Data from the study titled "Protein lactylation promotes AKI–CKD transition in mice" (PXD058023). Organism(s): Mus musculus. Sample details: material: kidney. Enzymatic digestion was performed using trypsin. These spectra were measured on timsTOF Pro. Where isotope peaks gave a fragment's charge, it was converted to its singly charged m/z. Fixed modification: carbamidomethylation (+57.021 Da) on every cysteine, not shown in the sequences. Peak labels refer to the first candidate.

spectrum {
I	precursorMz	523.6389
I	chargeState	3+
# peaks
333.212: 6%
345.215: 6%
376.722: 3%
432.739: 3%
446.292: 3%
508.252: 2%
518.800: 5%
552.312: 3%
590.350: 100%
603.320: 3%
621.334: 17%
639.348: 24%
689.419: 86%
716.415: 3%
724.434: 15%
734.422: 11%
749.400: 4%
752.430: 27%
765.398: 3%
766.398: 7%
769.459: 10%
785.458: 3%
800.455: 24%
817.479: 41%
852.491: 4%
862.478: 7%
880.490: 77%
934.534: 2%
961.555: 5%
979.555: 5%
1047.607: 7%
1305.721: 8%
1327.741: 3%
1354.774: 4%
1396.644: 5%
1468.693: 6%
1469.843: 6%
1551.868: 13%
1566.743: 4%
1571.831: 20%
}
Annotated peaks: y3 333.212, y7²⁺ 345.215, b7²⁺ 376.722, y4 446.292, b10²⁺ 518.800, y6 590.350, b6-H2O 621.334, b6 639.348, y7 689.419, a7 724.434, b7-H2O 734.422, b7 752.430, y8-NH3 800.455, y8 817.479, a8 852.491, b8-H2O 862.478, b8 880.490, b9-H2O 961.555, b9 979.555, b13-H2O 1305.721, y14 1469.843
Sequence: VTHLSTLQVGSLSVK 99%
Modifications: none
Molecular formula: C69H121N19O22
Theoretical neutral mass: 1567.8934 Da
Precursor error: +1.0 ppm
Intensity explained: 82%
Backbone bonds with an ion: 8 of 14
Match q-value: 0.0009
Protein match: Hydroxyacylglutathione hydrolase, mitochondrial (Hagh, Q99KB8)
Position in protein: 138-152
Organism: Mus musculus
Residues the ladder does not order: T2-T6, S13-K15